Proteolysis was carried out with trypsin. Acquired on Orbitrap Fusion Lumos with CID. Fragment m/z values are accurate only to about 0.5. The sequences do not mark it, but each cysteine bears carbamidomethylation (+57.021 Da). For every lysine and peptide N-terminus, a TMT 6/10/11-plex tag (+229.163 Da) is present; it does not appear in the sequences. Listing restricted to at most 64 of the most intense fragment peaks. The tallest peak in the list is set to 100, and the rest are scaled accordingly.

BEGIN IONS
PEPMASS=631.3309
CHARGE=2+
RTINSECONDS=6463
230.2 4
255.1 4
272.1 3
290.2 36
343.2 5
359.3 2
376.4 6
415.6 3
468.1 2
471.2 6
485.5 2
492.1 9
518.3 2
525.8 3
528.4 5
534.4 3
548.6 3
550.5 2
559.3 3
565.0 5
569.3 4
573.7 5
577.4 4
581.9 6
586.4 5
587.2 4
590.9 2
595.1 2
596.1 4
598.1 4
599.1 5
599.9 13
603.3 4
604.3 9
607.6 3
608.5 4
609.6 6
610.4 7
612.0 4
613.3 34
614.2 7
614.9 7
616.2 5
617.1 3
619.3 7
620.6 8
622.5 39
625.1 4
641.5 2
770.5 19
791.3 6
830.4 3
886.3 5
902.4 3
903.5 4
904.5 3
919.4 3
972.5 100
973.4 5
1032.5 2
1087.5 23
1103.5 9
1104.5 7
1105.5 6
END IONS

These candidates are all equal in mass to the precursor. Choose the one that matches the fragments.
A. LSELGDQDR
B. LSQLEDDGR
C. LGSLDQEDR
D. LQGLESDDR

D fits best.

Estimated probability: 0.99
Fragment annotation: 272.1 -> y2-H2O, 290.2 -> y2, 343.2 -> b1, 471.2 -> b2, 492.1 -> y4, 528.4 -> b3, 604.3 -> y5-NH3, 622.5 -> parent-H2O++, 641.5 -> b4, 770.5 -> b5, 791.3 -> y7, 902.4 -> y8-NH3, 919.4 -> y8, 972.5 -> b7, 973.4 -> b7 13C, 1087.5 -> b8